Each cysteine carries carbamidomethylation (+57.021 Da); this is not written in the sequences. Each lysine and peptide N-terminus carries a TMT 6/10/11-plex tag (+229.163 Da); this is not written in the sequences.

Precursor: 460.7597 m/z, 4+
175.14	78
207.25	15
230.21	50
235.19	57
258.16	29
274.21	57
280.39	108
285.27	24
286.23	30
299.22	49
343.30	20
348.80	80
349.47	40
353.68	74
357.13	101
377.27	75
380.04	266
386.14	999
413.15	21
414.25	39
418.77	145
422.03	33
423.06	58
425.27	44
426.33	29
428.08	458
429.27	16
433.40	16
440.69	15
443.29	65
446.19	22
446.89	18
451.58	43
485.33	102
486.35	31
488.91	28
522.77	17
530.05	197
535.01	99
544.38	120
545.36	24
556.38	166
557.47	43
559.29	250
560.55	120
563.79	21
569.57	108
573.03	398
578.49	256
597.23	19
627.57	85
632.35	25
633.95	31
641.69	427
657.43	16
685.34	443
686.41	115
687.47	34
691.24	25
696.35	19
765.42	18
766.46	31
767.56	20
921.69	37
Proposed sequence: LAAAEPHGPAHVWVR (prob. 99%)
Modified residues: only the fixed ones; Molecular formula: C82[13C]4H131N24[15N]O20; Monoisotopic mass: 1839.0107 Da; Intensity explained: 68%; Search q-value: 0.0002; Protein: Highly reducing polyketide synthase sdnO (PAPYR_8743, A0ABQ8UFG9); Protein positions: 2567-2581; Measured neutral mass: 1839.010 Da; Order taken from the database: H7-G8, P9-A10, V12-W13
Peak labels:
  386.14 y10+++
  428.08 b11+++
  685.34 b5
  641.69 b11++
  573.03 b10++
  578.49 y10++
  559.29 y4
  530.05 y9++
  556.38 b4
  686.41 b5 M+1
  280.39 y4++
  485.33 b3
  348.80 y5++
  175.14 y1
  443.29 y3-NH3
  274.21 y2
  557.47 b4 M+1
  414.25 b2
  486.35 b3 M+1
  488.91 b8++
  632.35 b11-H2O++
  343.30 b1
  696.35 y5

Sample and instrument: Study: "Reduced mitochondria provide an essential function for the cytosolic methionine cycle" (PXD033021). The sample was taken from Paratrimastix pyriformis. Protease: trypsin. Peptides were fragmented with CID and the spectra were recorded on Orbitrap Fusion. Low-resolution MS/MS; allow 0.5 m/z on fragment masses.